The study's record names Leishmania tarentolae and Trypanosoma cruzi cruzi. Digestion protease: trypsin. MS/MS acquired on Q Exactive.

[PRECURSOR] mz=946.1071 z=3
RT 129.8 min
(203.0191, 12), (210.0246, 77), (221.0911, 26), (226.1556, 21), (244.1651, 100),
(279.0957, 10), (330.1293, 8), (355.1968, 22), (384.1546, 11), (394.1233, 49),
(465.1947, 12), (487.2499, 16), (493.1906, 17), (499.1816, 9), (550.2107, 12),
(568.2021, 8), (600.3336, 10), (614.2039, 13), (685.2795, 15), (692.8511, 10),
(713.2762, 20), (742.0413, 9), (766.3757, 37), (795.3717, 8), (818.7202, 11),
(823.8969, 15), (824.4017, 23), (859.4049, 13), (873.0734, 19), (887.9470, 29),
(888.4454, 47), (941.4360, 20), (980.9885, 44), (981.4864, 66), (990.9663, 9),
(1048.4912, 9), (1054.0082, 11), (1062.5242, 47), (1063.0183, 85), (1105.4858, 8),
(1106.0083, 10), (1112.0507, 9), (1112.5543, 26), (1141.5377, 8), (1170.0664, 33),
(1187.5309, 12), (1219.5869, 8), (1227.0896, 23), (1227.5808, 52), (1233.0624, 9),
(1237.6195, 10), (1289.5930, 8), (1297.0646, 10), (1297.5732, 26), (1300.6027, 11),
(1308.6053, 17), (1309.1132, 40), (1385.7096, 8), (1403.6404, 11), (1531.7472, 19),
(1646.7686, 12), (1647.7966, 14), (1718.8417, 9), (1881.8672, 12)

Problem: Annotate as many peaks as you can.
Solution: 244.1651 [y2] | 487.2499 [y4] | 600.3336 [y5] | 1237.6195 [y11] | 692.8511 [y12(2+)] | 1531.7472 [y13] | 766.3757 [y13(2+)] | 1646.7686 [y14] | 823.8969 [y14(2+)] | 887.9470 [y15(2+)] | 980.9885 [y16(2+)] | 1062.5242 [y17(2+)] | 1112.0507 [y18(2+)] | 1227.0896 [y20(2+)] | 1308.6053 [y21(2+)] | 221.0911 [b2] | 384.1546 [b3] | 499.1816 [b4] | 614.2039 [b5] | 713.2762 [b6] | 1297.0646 [b21(2+)] | 226.1556 [y2-18] | 355.1968 [y3-18] | 1054.0082 [y17-17(2+)] | 685.2795 [a6] | 330.1293 [int DDV] | 394.1233 [int YDD] | 493.1906 [int YDDV] | 824.4017 [y14(2+) iso1] | 888.4454 [y15(2+) iso1] | 981.4864 [y16(2+) iso1] | 1063.0183 [y17(2+) iso1] | 1227.5808 [y20(2+) iso1] | 1297.5732 [b21(2+) iso1] | 1309.1132 [y21(2+) iso1]

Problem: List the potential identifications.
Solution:
1. GYYDDVYWKDFFAGSREHLNEPK (almost certain, 99%)